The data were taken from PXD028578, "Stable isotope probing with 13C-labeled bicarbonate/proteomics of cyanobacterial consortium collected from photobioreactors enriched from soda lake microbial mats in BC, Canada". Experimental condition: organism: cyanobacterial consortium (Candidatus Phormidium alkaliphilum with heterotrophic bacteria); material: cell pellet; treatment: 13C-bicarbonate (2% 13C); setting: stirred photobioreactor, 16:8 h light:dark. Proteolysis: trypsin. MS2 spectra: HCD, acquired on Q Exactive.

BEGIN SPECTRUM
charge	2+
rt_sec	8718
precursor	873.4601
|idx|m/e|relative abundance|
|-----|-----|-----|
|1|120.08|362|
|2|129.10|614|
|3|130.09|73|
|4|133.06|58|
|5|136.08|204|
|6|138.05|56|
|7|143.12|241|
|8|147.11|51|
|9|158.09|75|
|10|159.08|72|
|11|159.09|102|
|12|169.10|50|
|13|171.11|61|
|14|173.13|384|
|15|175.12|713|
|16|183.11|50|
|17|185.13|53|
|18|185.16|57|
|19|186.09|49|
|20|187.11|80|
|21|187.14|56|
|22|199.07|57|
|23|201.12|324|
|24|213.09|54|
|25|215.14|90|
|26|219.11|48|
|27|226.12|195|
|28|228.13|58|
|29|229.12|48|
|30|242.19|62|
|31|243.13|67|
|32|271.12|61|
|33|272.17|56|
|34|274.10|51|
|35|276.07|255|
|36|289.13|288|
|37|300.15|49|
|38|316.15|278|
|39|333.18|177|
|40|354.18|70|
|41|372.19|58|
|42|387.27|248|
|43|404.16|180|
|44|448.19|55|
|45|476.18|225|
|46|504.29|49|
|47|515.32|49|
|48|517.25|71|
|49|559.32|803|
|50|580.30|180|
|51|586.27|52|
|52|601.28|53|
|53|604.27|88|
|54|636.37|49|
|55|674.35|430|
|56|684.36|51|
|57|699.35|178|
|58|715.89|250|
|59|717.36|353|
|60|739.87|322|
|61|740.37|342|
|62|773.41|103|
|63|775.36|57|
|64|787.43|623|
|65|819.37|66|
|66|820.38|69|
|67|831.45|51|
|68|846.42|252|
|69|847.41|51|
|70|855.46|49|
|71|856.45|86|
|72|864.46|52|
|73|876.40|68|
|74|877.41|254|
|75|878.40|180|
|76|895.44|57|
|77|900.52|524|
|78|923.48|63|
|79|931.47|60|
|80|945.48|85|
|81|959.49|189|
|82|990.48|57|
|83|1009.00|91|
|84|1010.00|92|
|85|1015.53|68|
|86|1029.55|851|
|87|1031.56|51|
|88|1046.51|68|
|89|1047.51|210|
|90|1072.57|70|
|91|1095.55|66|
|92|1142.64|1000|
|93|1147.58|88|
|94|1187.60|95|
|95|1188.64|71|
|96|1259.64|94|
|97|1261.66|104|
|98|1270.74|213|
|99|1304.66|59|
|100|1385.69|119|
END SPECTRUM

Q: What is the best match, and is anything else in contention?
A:
1. SLDC[Carbamidomethyl]KLEILDGDIVR (99%)

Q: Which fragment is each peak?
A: y1 175.12 | y3 387.27 | y5 559.32 | y6 674.35 | y7 787.43 | y8 900.52 | y9 1029.55 | y10 1142.64 | y11 1270.74 | y12++ 715.89 | y13++ 773.41 | b2 201.12 | b3 316.15 | b4 476.18 | b5 604.27 | b6 717.36 | b8 959.49 | b9 1072.57 | b10 1187.60 | y1-NH3 158.09 | b2-H2O 183.11 | b5-H2O 586.27 | b6-H2O 699.35 | a2 173.13 | a4 448.19 | parent-H2O++ 864.46 | internal LE-CO 215.14 | internal LD 229.12 | internal KL 242.19 | internal LE 243.13 | internal DC[Carbamidomethyl] 276.07 | internal C[Carbamidomethyl]K 289.13 | internal DC[Carbamidomethyl]K 404.16 | internal LDC[Carbamidomethyl]K 517.25

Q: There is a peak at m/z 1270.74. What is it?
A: For m/z 1270.74, the assignment is y11: the last 11 residues (KLEILDGDIVR), charge 1+.